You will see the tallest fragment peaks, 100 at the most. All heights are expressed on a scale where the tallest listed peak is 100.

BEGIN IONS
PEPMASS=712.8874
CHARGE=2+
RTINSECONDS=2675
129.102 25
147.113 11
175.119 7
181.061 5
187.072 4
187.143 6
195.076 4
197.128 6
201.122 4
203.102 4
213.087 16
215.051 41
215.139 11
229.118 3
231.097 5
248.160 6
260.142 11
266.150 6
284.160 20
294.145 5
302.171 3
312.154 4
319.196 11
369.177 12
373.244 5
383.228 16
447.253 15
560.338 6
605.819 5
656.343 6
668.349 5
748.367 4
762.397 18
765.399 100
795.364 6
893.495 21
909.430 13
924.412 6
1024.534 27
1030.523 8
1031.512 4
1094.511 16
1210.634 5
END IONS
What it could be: {"LTSVMKPHEVQR": "99%"}
PTMs: none; Theoretical neutral mass: 1423.7606 Da; Intensity explained: 54%; Backbone bonds with an ion: 8 of 11; Residues the ladder does not order: H8-Q11
Labelled peaks:
765.399 → y6
1024.534 → y8
893.495 → y7
284.160 → b3-H2O
383.228 → b4-H2O
447.253 → y7++
260.142 → int(MK)
215.139 → b2
175.119 → y1
656.343 → y11++
187.143 → a2
197.128 → b2-H2O
605.819 → y10++
1210.634 → y10
668.349 → y5
748.367 → y6-NH3
201.122 → int(EV-CO)
302.171 → b3
229.118 → int(EV)

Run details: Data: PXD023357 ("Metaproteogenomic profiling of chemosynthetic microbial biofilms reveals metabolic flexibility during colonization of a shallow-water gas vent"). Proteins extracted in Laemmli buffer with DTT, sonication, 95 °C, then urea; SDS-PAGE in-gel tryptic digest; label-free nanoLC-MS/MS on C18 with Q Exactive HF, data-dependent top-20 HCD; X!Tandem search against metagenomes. Conditions of this sample: organism: microbial mat metagenome (Epsilon- and Gammaproteobacteria); material: filamentous microbial biofilm; setting: shallow-water marine gas vent, about 3 m depth; extract: total protein, Laemmli buffer and urea, in-gel trypsin digest; method: label-free nanoLC-MS/MS, C18, Q Exactive HF, data-dependent acquisition. Protein cleavage by trypsin.